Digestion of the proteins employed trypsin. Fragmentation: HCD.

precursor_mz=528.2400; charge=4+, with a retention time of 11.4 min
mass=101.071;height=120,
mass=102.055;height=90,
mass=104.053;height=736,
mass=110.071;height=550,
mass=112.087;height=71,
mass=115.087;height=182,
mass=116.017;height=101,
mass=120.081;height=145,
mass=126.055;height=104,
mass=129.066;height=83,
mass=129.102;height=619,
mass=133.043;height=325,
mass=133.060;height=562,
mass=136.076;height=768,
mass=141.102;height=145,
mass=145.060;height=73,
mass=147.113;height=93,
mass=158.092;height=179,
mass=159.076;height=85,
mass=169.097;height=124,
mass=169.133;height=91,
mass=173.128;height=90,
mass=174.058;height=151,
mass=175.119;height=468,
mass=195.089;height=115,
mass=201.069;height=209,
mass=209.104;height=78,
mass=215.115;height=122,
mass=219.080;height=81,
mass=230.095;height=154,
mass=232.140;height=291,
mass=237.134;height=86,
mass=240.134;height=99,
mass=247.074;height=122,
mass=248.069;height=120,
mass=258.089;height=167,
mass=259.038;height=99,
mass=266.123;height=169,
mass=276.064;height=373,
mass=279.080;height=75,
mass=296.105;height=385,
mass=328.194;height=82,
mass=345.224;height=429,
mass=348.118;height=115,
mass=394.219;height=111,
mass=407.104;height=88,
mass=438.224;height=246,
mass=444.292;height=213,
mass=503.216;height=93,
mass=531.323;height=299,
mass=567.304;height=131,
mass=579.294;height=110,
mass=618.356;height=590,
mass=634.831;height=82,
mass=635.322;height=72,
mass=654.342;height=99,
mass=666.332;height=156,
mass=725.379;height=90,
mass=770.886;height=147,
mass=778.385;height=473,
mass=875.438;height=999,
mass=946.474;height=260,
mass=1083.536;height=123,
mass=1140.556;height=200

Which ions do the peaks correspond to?
175.119 y1 +R
232.140 y2 +G
345.224 y3 +L
444.292 y4 +V
531.323 y5 +S
618.356 y6 +S
778.385 y7 +C[Carbamidomethyl]
875.438 y8 +P
438.224 y8 2+
946.474 y9 +A
1083.536 y10 +H
1140.556 y11 +G
634.831 y12 2+ +K
770.886 y15 2+ +SGQ
247.074 b2 +MD
407.104 b3 +C[Carbamidomethyl]
158.092 y1-NH3
215.115 y2-NH3
328.194 y3-NH3
219.080 a2
141.102 internal AP-CO
145.060 internal SG
169.097 internal AP
195.089 internal GH
209.104 internal HA
230.095 internal PC[Carbamidomethyl]-CO
248.069 internal C[Carbamidomethyl]S
258.089 internal PC[Carbamidomethyl]
266.123 internal GHA
276.064 internal DC[Carbamidomethyl]
394.219 internal KGHA
101.071 imm. Q
104.053 imm. M
110.071 imm. H
112.087 imm. R-NH3
133.043 imm. C(cam)
136.076 imm. Y

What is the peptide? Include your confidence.
MDC[Carbamidomethyl]YSGQKGHAPC[Carbamidomethyl]SSVLGR
Est. probability: 0.90

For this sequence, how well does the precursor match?
The error is +5.6 ppm, given a calculated m/z of 528.2370.

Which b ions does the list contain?
b2 and b3.